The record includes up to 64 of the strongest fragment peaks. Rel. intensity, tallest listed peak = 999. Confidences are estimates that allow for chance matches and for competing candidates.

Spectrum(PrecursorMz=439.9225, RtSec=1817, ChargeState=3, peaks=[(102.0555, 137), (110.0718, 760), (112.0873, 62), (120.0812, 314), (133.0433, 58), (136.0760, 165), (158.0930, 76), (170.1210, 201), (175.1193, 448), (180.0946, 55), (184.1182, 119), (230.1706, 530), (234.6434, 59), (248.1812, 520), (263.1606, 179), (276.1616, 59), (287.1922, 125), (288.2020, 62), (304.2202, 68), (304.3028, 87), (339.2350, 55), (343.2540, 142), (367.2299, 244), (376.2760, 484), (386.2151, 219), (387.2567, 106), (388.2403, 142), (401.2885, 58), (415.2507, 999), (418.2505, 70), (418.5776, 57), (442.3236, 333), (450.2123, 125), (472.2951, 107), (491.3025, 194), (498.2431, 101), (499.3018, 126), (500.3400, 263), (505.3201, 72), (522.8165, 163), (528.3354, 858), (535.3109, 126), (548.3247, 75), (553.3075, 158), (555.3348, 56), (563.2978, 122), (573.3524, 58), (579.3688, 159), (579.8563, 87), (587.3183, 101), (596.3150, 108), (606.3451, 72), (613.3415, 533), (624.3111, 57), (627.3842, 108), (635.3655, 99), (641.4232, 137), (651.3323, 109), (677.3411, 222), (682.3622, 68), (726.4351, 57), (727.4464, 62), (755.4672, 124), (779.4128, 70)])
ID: [+229.1629]-GQILNIQM[+15.9949]R
Estimated probability: 99%
Alternative assignments: nothing close
PTMs: a TMT 6/10/11-plex tag on the N-terminus and oxidation on M8
Chemical formula: C53[13C]4H101N16[15N]O16S
Monoisotopic mass: 1316.7437 Da
Matched intensity: 43%
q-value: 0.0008
Order not fixed by the main ion series: Q7-M8
Assigned peaks: 112.0873 R-NH3 immonium | 158.0930 y1-NH3 | 175.1193 y1 | 230.1706 tag ion | 287.1922 b1 | 386.2151 y3-CH4SO | 387.2567 a2 | 415.2507 b2 | 450.2123 y3 | 499.3018 y4-CH4SO | 500.3400 a3 | 528.3354 b3 | 563.2978 y4 | 613.3415 y5-CH4SO | 641.4232 b4 | 677.3411 y5 | 755.4672 b5

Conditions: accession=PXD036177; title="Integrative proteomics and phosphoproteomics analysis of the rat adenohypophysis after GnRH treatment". The biological material was derived from Rattus norvegicus. The digesting enzyme was trypsin. Recorded with HCD fragmentation (instrument: Q Exactive HF).